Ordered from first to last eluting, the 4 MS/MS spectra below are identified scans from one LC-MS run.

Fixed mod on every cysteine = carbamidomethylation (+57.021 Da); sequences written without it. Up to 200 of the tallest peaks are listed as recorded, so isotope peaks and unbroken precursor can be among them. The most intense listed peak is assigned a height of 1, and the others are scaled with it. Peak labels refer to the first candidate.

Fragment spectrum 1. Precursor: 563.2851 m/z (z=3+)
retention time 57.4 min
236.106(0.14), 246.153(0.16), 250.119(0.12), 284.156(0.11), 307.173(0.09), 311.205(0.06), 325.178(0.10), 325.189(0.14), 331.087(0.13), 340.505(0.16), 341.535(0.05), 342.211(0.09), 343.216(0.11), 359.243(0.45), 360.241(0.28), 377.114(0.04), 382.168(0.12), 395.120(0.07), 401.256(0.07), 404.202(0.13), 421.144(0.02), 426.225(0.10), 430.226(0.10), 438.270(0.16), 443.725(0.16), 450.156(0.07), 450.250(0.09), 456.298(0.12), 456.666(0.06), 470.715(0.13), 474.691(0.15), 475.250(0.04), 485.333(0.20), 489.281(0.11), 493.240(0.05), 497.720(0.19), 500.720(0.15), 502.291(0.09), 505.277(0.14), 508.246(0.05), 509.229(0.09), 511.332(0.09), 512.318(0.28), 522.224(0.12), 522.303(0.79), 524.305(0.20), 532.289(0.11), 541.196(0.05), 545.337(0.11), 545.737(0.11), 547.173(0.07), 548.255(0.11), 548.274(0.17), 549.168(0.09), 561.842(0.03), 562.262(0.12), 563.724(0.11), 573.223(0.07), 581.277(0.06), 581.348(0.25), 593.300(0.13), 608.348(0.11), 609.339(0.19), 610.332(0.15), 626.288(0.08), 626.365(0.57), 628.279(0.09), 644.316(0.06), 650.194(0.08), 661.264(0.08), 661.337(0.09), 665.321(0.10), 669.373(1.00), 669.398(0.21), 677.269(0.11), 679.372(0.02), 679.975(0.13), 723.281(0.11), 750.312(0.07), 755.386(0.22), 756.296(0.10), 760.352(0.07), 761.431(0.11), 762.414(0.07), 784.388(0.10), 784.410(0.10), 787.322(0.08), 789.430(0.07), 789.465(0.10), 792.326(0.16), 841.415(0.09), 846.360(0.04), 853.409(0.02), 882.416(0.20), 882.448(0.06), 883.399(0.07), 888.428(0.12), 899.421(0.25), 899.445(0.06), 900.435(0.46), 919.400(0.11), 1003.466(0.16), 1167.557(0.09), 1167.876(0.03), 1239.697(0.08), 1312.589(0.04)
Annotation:
ion	m/z
y_2	246.153
y_3	359.243
y_4	522.303
y_5	669.373
y_6	784.388
b_11 2+	665.321
y_3-NH3	342.211
y_4-NH3	505.277
b_3-H2O	325.189
b_4-H2O	438.270
b_6-H2O	609.339
b_6-NH3	610.332
b_8-H2O 2+	443.725
b_11-NH3	1312.589
Candidate: KVDLGNYNDFYIAR
Match confidence: high, 90%

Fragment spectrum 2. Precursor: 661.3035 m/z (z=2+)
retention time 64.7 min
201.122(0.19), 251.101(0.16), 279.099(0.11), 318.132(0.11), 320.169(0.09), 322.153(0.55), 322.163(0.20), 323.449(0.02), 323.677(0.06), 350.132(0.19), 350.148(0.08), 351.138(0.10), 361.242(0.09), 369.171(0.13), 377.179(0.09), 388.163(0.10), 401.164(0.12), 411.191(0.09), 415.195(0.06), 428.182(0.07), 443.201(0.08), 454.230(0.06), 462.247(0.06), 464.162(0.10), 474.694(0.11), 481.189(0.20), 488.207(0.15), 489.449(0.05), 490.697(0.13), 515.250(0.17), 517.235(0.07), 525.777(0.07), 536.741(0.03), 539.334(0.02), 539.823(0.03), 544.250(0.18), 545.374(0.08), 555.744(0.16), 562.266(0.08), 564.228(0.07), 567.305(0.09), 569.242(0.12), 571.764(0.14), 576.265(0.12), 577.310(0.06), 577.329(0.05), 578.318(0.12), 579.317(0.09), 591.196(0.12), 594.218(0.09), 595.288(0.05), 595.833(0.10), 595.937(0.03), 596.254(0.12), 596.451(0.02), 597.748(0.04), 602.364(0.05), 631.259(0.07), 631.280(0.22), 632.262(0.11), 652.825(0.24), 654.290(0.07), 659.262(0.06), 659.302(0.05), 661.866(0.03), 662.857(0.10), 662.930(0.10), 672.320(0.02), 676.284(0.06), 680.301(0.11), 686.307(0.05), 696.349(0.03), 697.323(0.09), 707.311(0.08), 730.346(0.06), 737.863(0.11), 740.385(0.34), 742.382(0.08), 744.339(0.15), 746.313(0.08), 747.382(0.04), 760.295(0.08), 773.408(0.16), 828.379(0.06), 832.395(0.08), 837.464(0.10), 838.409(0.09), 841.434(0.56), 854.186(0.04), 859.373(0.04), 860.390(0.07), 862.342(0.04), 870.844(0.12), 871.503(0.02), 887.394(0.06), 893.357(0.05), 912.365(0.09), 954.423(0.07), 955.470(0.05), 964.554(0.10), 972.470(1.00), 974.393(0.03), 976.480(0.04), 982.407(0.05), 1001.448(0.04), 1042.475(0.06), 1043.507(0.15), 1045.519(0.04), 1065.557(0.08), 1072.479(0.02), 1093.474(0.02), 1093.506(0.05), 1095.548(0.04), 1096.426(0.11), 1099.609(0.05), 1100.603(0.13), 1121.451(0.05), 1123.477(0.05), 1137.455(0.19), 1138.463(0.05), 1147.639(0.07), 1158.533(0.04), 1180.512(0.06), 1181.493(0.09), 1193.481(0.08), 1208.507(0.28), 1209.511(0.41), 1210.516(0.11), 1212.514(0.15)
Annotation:
ion	m/z
y_3	361.242
y_5	577.310
y_6	740.385
y_7	841.434
y_8	972.470
y_9	1158.533
b_2	350.148
b_3	481.189
b_4-H2O	564.228
a_2	322.153
Candidate: YWMTYTDLTK
Match confidence: high, 90%

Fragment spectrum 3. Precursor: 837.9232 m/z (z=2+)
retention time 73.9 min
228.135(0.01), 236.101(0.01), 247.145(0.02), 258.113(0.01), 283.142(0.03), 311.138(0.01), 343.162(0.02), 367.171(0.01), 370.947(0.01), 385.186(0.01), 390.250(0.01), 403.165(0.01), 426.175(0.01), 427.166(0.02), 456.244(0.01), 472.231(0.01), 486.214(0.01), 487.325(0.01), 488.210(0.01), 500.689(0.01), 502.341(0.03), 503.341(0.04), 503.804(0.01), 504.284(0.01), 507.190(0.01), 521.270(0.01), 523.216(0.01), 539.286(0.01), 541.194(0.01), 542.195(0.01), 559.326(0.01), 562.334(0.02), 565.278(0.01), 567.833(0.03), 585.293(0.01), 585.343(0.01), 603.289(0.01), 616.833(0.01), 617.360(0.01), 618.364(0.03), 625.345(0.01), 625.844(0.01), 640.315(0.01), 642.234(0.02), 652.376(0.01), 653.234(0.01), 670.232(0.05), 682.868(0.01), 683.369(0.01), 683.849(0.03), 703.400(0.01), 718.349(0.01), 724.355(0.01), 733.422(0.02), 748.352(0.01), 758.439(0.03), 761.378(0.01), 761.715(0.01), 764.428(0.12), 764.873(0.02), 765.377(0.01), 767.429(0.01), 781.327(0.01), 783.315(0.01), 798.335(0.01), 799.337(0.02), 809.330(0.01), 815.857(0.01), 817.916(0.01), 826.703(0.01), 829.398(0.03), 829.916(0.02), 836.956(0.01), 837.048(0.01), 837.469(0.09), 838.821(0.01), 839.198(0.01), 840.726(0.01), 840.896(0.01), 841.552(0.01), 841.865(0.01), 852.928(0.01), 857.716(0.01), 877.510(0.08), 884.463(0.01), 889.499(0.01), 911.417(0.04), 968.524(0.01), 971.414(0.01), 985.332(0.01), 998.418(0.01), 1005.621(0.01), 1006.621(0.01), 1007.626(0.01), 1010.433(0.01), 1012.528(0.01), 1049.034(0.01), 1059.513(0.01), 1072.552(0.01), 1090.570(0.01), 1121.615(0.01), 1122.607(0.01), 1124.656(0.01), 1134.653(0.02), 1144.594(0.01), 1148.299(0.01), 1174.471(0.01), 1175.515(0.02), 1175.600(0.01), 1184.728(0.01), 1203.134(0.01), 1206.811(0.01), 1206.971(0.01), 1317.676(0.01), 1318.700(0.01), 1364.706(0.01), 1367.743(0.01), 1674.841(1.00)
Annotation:
ion	m/z
y_4	502.341
y_5	617.360
y_6	764.428
y_7	877.510
y_8	1005.621
y_9	1134.653
y_9 2+	567.833
y_10 2+	625.345
y_11	1364.706
y_11 2+	682.868
b_2	311.138
b_3	426.175
b_4	541.194
b_5	670.232
b_6	798.335
b_7	911.417
y_9-NH3 2+	559.326
y_10-NH3 2+	616.833
a_2	283.142
parent-NH3 2+	829.398
parent	1674.841
internal KIFD	504.284
y_10 2+ M+1	625.844
y_11 2+ M+1	683.369
y_8 M+1	1006.621
Candidate: FYDDEKIFDITLR
Match confidence: very high, 99%

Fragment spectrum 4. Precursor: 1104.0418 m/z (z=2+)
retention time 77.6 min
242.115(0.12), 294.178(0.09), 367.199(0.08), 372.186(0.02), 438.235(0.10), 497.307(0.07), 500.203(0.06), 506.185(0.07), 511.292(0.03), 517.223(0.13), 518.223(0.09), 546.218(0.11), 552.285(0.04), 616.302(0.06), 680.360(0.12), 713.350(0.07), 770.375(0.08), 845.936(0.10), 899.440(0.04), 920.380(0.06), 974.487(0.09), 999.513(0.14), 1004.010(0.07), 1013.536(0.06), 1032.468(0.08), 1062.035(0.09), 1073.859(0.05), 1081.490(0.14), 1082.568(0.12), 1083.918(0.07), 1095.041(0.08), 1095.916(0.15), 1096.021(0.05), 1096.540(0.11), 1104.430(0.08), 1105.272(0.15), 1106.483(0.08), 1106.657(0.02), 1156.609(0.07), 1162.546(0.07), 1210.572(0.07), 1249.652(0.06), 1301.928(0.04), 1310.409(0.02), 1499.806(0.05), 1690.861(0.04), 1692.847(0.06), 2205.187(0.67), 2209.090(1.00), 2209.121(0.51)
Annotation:
ion	m/z
y_2	294.178
y_6	680.360
y_9	999.513
y_15	1690.861
y_15 2+	845.936
b_5	517.223
b_7	713.350
b_8	770.375
b_5-NH3	500.203
parent-H2O 2+	1095.041
b_5 M+1	518.223
Candidate: TTEGQPVGQFYGYVTDGLFK
Match confidence: high, 90%

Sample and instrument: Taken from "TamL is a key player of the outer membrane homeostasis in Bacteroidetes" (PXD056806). The biological source of the sample is Flavobacterium johnsoniae. The study asks what the TamA-like lipoprotein TamL does in the Bacteroidota Flavobacterium johnsoniae, using an IPTG-controlled TamL depletion strain. Cells were grown with IPTG (TamL expressed) or without it (TamL depleted), and outer membrane fractions and outer membrane vesicles were compared by label-free proteomics, with lipidomics and pull-downs as further analyses. The protein sample was treated with trypsin for digestion. Which instrument? timsTOF Pro.